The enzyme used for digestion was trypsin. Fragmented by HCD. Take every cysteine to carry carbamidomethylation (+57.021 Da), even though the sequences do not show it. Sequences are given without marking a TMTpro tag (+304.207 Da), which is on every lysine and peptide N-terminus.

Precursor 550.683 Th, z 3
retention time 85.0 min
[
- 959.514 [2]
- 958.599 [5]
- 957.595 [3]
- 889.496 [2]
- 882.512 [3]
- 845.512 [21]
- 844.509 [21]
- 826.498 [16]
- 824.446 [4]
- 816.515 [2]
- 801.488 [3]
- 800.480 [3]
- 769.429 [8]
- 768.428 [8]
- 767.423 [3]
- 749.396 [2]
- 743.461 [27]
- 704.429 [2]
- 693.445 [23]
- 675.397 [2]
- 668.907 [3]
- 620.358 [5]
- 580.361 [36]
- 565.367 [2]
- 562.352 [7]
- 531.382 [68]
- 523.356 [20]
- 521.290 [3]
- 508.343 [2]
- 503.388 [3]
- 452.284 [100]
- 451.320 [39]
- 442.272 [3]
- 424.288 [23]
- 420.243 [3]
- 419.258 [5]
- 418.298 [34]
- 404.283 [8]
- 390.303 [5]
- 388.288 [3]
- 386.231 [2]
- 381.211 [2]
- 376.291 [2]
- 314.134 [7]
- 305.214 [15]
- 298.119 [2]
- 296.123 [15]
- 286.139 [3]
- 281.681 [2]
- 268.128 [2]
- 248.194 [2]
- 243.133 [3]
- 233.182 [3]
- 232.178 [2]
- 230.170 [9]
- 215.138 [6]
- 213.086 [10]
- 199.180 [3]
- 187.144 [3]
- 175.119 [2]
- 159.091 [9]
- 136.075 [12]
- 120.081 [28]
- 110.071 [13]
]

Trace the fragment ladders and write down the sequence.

The precursor at m/z 550.683, charge 3+, has a neutral mass of 1649.027 Da.

We read the y series from the C-terminus, starting from water plus a proton (19.018):
y1 451.320: +432.302 = K(+304.21)
y2 580.361: +129.041 = E
y3 693.445: +113.084 = L/I
From the final y ion to the whole peptide (MH+): 956.59 = an open gap

Beginning at a proton (1.007), read the b ions from the N-terminus:
b1 418.298: +417.291 = L/I with the terminal +304.21
b2 531.382: +113.084 = L/I
b4 743.461: +212.079 = perhaps D + P (order unknown)
b5 844.509: +101.048 = T
b6 957.595: +113.086 = L/I
Last b ion to MH+ minus water: 674.43 = an open gap

Sequence with mass gaps: LL<gap 212.079>TLLEK. Mass does not tell L from I, so L stands for either.

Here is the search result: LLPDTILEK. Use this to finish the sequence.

The gap of 212.079 is PD, calculated 212.080.
The whole peptide comes to 1649.026 Da, against 1649.027 measured.

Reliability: 0.99
Peak assignments: 451.32 is y1; 580.36 is y2; 693.45 is y3; 418.30 is b1; 531.38 is b2; 743.46 is b4; 844.51 is b5; 957.60 is b6; 562.35 is y2-H2O; 281.68 is y2-H2O++; 826.50 is b5-H2O; 390.30 is a1; 503.39 is a2; 816.52 is a5; 187.14 is int. TI-CO; 213.09 is int. PD; 215.14 is int. TI; 243.13 is int. LE; 296.12 is int. PDT-H2O; 314.13 is int. PDT; 305.21 is whole tag; 845.51 is b5 M+1